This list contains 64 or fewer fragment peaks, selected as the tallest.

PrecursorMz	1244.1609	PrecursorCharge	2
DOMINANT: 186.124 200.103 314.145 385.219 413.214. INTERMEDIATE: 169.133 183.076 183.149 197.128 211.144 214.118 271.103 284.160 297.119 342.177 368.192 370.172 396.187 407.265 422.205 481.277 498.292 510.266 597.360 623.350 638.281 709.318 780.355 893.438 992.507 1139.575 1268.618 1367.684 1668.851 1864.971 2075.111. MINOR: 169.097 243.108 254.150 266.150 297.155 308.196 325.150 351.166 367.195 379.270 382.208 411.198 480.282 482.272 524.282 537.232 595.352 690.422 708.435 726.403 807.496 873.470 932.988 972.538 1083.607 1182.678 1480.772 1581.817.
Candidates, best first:
1. AQNVPLPVSTLVEFVIAATDCTAK | 99%
Modified residues: none; Calculated mass: 2486.3091 Da; Precursor mass error: -0.7 ppm; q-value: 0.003; Species: Mus musculus; Measured neutral mass: 2486.307 Da
Assignments: y4 at 422.21; y5 at 537.23; y6 at 638.28; y7 at 709.32; y8 at 780.36; y9 at 893.44; y10 at 992.51; y11 at 1139.58; y12 at 1268.62; y13 at 1367.68; y14 at 1480.77; y15 at 1581.82; y16 at 1668.85; y18 at 1864.97; y18^2+ at 932.99; y20 at 2075.11; b2 at 200.10; b3 at 314.15; b4 at 413.21; b5 at 510.27; b6 at 623.35; b2-NH3 at 183.08; b3-NH3 at 297.12; b4-NH3 at 396.19; a4 at 385.22; a5 at 482.27; a6 at 595.35; VP-CO internal at 169.13; PL-CO internal at 183.15; NV-CO internal at 186.12; VP internal at 197.13; PL internal at 211.14; NV internal at 214.12; QN internal at 243.11; PVS-H2O internal at 266.15; PVS internal at 284.16; PLP internal at 308.20; QNV internal at 342.18; VPLP internal at 407.27; PVSTL internal at 498.29; PVSTLV internal at 597.36

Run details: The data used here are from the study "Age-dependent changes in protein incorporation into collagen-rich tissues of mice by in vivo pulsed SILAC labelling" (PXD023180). The specimen is from Mus musculus. Male mice were fed a heavy-lysine SILAC diet for 3-week pulses at different ages (weaning to 7 weeks, with or without a 3-week light chase; 12–15 weeks; 42–45 weeks). The study measured new protein incorporation into cartilage, bone, skin and plasma to follow proteome turnover during skeletal growth and ageing. Sample conditions: treatment: pulsed SILAC heavy lysine diet. The protease used was trypsin. The method of fragmentation was HCD.